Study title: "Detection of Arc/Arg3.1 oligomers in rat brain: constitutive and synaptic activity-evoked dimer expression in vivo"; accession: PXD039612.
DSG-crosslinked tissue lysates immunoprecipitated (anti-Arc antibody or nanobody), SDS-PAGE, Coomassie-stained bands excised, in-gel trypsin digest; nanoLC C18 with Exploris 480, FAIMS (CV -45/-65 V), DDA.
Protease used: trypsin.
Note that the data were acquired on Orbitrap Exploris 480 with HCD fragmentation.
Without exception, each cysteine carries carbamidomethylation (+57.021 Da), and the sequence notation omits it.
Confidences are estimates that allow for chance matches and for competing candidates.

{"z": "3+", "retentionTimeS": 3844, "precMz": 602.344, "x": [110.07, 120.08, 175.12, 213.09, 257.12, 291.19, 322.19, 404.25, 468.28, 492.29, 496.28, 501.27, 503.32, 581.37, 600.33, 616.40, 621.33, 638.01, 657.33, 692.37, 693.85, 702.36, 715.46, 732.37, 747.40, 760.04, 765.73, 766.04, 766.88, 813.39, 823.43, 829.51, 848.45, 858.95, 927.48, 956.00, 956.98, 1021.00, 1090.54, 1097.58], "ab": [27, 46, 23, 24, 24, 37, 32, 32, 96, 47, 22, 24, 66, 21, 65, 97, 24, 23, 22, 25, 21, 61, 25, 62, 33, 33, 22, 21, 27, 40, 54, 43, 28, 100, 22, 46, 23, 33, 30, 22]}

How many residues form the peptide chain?
17 residues long.

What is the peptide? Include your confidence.
KLGSDVFTQNVIVGTVK
Confidence in the match: 99%

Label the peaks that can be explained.
404.25 [y4], 503.32 [y5 +V], 616.40 [y6 +I], 829.51 [y8 +NV], 501.27 [b5], 600.33 [b6 +V], 747.40 [b7 +F], 848.45 [b8 +T], 1090.54 [b10 +QN], 120.08 [immonium F]

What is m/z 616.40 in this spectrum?
That's y6 at m/z 616.40, in other words the last 6 residues (IVGTVK), charge 1+.

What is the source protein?
Calcium-independent phospholipase A2-gamma (Pnpla8, D3ZRC4), residues 502 to 518.